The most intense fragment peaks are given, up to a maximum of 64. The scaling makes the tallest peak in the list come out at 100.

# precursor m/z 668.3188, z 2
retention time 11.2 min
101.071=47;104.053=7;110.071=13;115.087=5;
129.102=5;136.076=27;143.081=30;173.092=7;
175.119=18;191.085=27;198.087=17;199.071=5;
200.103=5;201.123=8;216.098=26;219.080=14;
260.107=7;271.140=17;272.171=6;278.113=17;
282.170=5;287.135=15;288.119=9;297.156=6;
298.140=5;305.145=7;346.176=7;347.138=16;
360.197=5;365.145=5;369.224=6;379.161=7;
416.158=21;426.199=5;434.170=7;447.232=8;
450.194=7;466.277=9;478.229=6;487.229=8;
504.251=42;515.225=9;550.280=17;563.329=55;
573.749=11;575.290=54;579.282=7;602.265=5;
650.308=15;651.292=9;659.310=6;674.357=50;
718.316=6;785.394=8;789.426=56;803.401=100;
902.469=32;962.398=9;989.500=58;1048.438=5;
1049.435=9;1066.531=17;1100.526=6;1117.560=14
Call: SMQSVEVAGSGGAR [almost certain]
Calculated monoisotopic mass: 1334.6249 Da
Explained intensity: 58%
Protein match: Long-chain-fatty-acid--CoA ligase 1 (ACSL1, P33121)
Organism: Homo sapiens
Stretches of unproven order: S1-M2, G11-A13
Peak annotations: y1 (175.119), y4 (360.197), y5 (447.232), y6 (504.251), y7 (575.290), y8 (674.357), y9 (803.401), y10 (902.469), y11 (989.500), y12 (1117.560), b2 (219.080), b3 (347.138), b4 (434.170), y6-NH3 (487.229), y9-H2O (785.394), y12-NH3 (1100.526), y12-H2O^2 (550.280), b4-H2O (416.158), b5-H2O (515.225), a2 (191.085), precursor-H2O^2 (659.310), int. QS-H2O (198.087), int. QS (216.098), int. MQ (260.107), imm(Q) (101.071), imm(M) (104.053)

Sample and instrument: The origin of the sample is Homo sapiens. Recorded for this sample: method: Q Exactive, LC-MS/MS. Which fragmentation method? HCD.